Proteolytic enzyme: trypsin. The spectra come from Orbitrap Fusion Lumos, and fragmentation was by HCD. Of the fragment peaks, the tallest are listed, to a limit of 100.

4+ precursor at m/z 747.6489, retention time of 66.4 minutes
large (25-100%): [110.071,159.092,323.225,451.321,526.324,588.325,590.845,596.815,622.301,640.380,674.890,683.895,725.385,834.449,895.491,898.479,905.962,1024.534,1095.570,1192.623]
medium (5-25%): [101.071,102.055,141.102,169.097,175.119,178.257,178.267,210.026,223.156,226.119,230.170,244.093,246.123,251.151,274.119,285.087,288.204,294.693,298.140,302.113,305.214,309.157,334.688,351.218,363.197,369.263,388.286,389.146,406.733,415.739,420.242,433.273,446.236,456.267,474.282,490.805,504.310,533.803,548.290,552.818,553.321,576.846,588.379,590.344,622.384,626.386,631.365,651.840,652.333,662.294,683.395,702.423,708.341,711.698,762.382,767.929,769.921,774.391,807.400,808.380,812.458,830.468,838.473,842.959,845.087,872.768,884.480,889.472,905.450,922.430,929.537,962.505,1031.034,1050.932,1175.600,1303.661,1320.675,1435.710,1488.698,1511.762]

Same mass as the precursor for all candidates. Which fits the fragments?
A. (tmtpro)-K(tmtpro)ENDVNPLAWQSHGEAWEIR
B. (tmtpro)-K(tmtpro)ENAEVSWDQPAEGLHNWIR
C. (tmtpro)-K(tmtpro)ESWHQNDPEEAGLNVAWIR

The answer is (tmtpro)-K(tmtpro)ENAEVSWDQPAEGLHNWIR, option B. b and y ions with a match: 4 for A, 23 for B and 4 for C.

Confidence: very high, 99%
Interpreted peaks: 175.12: y1 +R, 288.20: y2 +I, 474.28: y3 +W, 588.33: y4 +N, 725.39: y5 +H, 363.20: y5²⁺, 838.47: y6 +L, 895.49: y7 +G, 1024.53: y8 +E, 1095.57: y9 +A, 548.29: y9²⁺, 1192.62: y10 +P, 596.82: y10²⁺, 1320.68: y11 +Q, 1435.71: y12 +D, 369.26: b1²⁺ +(tmtpro)-K(tmtpro), 490.81: b3²⁺ +EN, 526.32: b4²⁺ +A, 590.85: b5²⁺ +E, 640.38: b6²⁺ +V, 683.90: b7²⁺ +S, 834.45: b9²⁺ +WD, 898.48: b10²⁺ +Q, 1175.60: y10-NH3, 1303.66: y11-NH3, 651.84: y11-H2O²⁺, 652.33: y11-NH3²⁺, 674.89: b7-H2O²⁺, 767.93: b8-H2O²⁺, 889.47: b10-H2O²⁺, 141.10: internal PA-CO, 169.10: internal PA, 223.16: internal LH-CO, 226.12: internal QP, 244.09: internal EN, 246.12: internal SW-CO, 251.15: internal LH, 274.12: internal SW, 298.14: internal PAE, 302.11: internal WD, 389.15: internal SWD, 101.07: Imm-Q, 102.06: Imm-E, 110.07: Imm-H, 159.09: Imm-W, 305.21: tag ion